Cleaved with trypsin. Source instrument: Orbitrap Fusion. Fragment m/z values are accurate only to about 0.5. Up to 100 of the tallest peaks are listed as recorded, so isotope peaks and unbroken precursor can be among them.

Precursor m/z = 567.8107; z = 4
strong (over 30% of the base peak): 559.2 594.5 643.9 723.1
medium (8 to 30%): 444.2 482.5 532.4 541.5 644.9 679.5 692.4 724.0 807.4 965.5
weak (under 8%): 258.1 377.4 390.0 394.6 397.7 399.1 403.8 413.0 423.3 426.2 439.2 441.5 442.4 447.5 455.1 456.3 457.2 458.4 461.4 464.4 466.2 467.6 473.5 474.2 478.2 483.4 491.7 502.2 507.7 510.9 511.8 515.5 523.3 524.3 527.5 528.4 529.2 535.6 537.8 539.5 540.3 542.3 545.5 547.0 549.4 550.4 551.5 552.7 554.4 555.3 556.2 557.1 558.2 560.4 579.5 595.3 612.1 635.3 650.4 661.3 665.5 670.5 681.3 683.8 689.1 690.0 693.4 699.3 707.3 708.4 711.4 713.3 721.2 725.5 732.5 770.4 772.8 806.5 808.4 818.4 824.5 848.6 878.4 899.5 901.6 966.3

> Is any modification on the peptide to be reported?
Modifications to report: none.

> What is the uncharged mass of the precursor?
Subtract 1.00728 from the m/z and multiply the result by 4: 2267.214 Da.

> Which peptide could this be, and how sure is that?
1) EKPVIGTVSAVGPGTLGEDGTRK 99%

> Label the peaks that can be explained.
461.4 y4, 594.5 y12²⁺, 643.9 y13²⁺, 679.5 y14²⁺, 723.1 y15²⁺, 482.5 y15³⁺, 258.1 b2, 824.5 b8, 541.5 b11²⁺, 444.2 y4-NH3, 559.2 y5-NH3, 807.4 b8-NH3, 965.5 b10-NH3, 532.4 b11-H2O²⁺, 560.4 y5-NH3 13C, 808.4 b8-NH3 13C, 966.3 b10-NH3 13C